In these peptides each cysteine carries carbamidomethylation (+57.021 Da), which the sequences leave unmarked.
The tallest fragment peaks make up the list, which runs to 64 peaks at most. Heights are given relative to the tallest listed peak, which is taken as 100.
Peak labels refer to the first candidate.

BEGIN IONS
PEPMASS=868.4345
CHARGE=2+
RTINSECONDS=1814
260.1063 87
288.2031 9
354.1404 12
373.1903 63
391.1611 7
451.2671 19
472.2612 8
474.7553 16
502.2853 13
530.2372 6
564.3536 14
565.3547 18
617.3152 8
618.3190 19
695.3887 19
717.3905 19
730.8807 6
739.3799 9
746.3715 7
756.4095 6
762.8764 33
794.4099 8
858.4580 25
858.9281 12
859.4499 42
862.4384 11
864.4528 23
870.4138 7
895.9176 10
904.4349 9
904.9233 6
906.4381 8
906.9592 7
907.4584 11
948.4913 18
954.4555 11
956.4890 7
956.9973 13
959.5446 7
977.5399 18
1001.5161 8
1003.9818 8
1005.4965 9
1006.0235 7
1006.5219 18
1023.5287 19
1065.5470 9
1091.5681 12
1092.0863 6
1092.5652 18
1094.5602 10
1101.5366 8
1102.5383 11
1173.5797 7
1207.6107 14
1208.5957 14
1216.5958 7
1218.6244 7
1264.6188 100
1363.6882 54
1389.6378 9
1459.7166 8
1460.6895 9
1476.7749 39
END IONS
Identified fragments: 618.3190 is y5, 717.3905 is y6, 864.4528 is y7, 977.5399 is y8, 1092.5652 is y9, 1207.6107 is y10, 1264.6188 is y11, 1363.6882 is y12, 1476.7749 is y13, 260.1063 is b2, 373.1903 is b3, 472.2612 is b4, 959.5446 is y8-H2O, 794.4099 is y14-NH3^2, 1101.5366 is b10-NH3
Proposed peptides:
1. MQLVGDDLFVTNVER (prob. 99%)
Calculated mass: 1734.8611 Da
Explained intensity: 46%
Backbone bonds with an ion: 9 of 14
From protein: Enolase (eno, Q1D401)
Order not fixed by the main ion series: M1-Q2, T11-R15

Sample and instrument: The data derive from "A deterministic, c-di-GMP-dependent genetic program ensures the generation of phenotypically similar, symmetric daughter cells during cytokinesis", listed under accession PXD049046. The sample derives from Myxococcus xanthus. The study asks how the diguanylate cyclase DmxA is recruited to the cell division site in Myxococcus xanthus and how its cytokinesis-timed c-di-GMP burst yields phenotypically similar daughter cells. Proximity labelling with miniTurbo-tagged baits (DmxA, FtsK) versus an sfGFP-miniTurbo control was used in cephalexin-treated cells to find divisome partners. Cleaved with trypsin. The instrument in this experiment was Orbitrap Exploris 480; ions were fragmented by HCD.